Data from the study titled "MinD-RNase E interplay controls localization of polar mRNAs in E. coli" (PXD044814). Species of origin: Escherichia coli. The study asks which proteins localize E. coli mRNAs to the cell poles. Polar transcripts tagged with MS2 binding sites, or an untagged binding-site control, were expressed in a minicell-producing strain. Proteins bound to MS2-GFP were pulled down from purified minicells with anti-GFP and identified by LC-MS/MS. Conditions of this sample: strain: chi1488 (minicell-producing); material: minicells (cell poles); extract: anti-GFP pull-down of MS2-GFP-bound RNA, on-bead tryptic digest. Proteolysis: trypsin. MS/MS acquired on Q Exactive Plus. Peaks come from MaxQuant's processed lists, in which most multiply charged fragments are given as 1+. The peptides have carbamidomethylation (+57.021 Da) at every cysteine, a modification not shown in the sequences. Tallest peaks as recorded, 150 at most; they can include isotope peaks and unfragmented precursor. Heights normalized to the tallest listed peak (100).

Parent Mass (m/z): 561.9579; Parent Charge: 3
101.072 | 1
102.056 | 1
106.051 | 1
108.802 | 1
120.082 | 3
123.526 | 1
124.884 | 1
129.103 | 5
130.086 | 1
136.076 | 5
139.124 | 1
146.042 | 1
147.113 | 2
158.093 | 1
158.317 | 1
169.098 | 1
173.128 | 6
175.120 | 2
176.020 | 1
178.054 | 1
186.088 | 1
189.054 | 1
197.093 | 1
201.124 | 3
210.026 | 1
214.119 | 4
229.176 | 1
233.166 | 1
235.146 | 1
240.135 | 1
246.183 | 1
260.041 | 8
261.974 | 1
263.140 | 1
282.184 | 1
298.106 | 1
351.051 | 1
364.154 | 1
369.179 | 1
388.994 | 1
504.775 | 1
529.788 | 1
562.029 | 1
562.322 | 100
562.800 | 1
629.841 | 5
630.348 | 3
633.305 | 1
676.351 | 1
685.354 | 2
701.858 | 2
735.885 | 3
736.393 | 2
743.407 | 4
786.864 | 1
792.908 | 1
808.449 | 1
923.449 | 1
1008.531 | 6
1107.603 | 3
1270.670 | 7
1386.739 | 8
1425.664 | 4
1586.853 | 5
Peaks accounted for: {"147.113": "y1+", "246.183": "y2+", "808.449": "y7+", "1008.531": "y9+", "504.775": "y9++", "1107.603": "y10+", "1270.670": "y11+", "735.885": "y13++", "792.908": "y14++", "214.119": "b2+", "129.103": "y1-H2O+", "130.086": "y1-NH3+", "197.093": "b2-NH3+", "364.154": "int. AEY", "102.056": "immonium E", "120.082": "immonium F", "136.076": "immonium Y", "736.393": "y13++ M+1"}
Peptide call: VNAEYVEAFTKGEVK
Probability correct: 99%
Could also be: none close
Chemical formula: C76H118N18O25; Theoretical neutral mass: 1682.8516 Da; Precursor error: +0.2 ppm; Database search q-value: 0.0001; Protein: ATP synthase subunit alpha (atpA, P0ABB2); Protein positions: 304-318; Species: Escherichia coli